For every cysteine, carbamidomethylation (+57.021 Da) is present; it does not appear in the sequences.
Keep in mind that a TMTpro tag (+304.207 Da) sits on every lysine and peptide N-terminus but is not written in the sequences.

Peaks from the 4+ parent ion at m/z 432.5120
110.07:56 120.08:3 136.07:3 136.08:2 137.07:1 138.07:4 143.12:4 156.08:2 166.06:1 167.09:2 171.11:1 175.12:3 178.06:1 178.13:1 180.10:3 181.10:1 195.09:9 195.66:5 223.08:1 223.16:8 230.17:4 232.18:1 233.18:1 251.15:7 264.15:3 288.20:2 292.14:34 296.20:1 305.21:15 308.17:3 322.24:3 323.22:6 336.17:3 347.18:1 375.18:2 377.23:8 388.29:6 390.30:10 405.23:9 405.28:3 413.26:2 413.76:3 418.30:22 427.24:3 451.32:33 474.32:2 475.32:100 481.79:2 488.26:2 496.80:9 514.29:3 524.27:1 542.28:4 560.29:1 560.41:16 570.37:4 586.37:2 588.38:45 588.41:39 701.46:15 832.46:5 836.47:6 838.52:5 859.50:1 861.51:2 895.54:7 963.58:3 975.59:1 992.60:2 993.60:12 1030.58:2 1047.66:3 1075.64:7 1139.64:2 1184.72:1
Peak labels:
475.32	b2
110.07	H immonium
588.38	y2
588.41	b3
292.14	internal-PGH
451.32	y1
418.30	b1
560.41	a3
305.21	whole tag
701.46	y3
390.30	a1
405.23	internal-PGHI
195.09	internal-GH
496.80	y6^2
223.16	internal-HI-CO
251.15	internal-HI
895.54	y5
1075.64	y7-CH4SO
838.52	y4
143.12	internal-GI-CO
542.28	internal-PGHIH
570.37	y2-H2O
308.17	internal-GHI
992.60	y6
167.09	internal-GH-CO
171.11	internal-GI
Assignment: IGIM[Oxidation]PGHIHK 99%
Mods: oxidation on M4
Elemental formula: C66[13C]14H133N17[15N]4O18S
Calculated monoisotopic mass: 1726.0209 Da
Precursor error: -1.2 ppm
Protein's organism: Homo sapiens
Observed mass: 1726.019 Da
Order not fixed by the main ion series: none

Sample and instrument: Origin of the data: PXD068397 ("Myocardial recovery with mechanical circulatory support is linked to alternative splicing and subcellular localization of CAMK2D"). Species of origin: Homo sapiens. The sample was digested using trypsin. Instrument for these spectra: Q Exactive HF-X. Fragments with a clear isotope pattern were recalculated as singly charged ions.